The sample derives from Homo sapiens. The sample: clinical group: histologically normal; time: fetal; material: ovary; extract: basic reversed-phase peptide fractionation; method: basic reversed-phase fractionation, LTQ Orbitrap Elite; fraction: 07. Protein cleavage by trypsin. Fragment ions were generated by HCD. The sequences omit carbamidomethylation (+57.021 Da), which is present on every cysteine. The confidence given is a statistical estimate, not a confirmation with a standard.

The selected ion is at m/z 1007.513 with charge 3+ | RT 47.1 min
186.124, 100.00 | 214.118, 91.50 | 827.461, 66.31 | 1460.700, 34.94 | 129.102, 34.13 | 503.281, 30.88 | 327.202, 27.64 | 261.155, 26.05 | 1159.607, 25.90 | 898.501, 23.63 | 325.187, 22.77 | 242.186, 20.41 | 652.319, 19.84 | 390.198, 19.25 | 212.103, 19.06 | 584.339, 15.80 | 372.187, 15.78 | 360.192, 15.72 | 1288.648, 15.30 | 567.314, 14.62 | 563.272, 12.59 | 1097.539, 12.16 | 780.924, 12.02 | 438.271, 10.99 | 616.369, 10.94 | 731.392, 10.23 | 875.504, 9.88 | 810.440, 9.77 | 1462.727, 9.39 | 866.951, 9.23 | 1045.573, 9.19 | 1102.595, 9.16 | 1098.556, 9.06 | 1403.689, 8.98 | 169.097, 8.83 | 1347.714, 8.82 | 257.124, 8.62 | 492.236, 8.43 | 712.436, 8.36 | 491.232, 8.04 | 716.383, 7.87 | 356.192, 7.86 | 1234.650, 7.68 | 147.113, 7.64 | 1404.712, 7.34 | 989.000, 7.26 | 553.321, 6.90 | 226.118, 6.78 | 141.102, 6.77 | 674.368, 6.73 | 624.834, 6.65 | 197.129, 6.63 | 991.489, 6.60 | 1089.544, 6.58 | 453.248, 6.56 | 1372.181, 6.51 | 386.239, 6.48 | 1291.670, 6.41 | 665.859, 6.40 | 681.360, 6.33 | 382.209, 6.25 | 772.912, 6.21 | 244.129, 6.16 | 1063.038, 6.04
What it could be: {"NVIKEKYGKDATNVGDEGGFAPNILENK": "almost certain"}
Mods: none
Elemental formula: C132H210N36O45
Monoisotopic mass: 3019.5251 Da
Matched intensity: 80%
Organism: Homo sapiens
Peak annotations: y1-H2O = 129.102, internal-AP-CO = 141.102, y1 = 147.113, internal-AP = 169.097, a2 = 186.124, internal-PN = 212.103, b2 = 214.118, internal-IK = 242.186, y2-NH3 = 244.129, y2 = 261.155, internal-PNI = 325.187, b3 = 327.202, y3-H2O = 372.187, internal-KEK = 386.239, y3 = 390.198, b4-NH3 = 438.271, y4 = 503.281, b5-NH3 = 567.314, b5 = 584.339, y5 = 616.369, b12-NH3++ = 665.859, b12++ = 674.368, internal-PNILEN = 681.360, b6 = 712.436, b13++ = 731.392, b14++ = 780.924, y7-NH3 = 810.440, y7 = 827.461, b16++ = 866.951, b7 = 875.504, y8 = 898.501, y9 = 1045.573, b21++ = 1097.539, y10 = 1102.595, y11 = 1159.607, y12 = 1288.648, b12 = 1347.714, b26-NH3++ = 1372.181, y13 = 1403.689, y14 = 1460.700